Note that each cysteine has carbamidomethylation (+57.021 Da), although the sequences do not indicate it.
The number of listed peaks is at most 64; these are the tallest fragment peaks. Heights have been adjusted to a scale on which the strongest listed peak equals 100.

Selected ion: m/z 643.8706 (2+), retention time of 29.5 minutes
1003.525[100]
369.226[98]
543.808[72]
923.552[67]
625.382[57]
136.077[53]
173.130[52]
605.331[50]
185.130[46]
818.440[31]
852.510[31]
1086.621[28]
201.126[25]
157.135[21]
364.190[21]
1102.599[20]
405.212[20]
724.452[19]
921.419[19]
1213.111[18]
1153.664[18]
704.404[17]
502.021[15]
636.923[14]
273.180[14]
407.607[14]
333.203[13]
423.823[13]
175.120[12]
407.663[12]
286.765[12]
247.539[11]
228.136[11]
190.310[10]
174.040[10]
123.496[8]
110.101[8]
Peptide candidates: {"SLYAQVQKPPR": "99%"}
Formula: C58H95N17O16
Error: +9.6 ppm
Stretches of unproven order: S1-L2, Q7-K8
Assignments:
1003.525[100] [n/a]
369.226[98] [y3+]
543.808[72] [y9++]
923.552[67] [y8+]
625.382[57] [y5+]
136.077[53] [imm. Y]
173.130[52] [a2+]
605.331[50] [n/a]
185.130[46] [n/a]
818.440[31] [n/a]
852.510[31] [y7+]
1086.621[28] [y9+]
201.126[25] [b2+]
157.135[21] [n/a]
364.190[21] [b3+]
1102.599[20] [n/a]
405.212[20] [n/a]
724.452[19] [y6+]
921.419[19] [n/a]
1213.111[18] [n/a]
1153.664[18] [n/a]
704.404[17] [n/a]
502.021[15] [n/a]
636.923[14] [n/a]
273.180[14] [n/a]
407.607[14] [n/a]
333.203[13] [n/a]
423.823[13] [n/a]
175.120[12] [y1+]
407.663[12] [n/a]
286.765[12] [n/a]
247.539[11] [n/a]
228.136[11] [QV internal]
190.310[10] [n/a]
174.040[10] [n/a]
123.496[8] [n/a]
110.101[8] [n/a]

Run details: Taxonomy: Homo sapiens. The fragments were produced by HCD.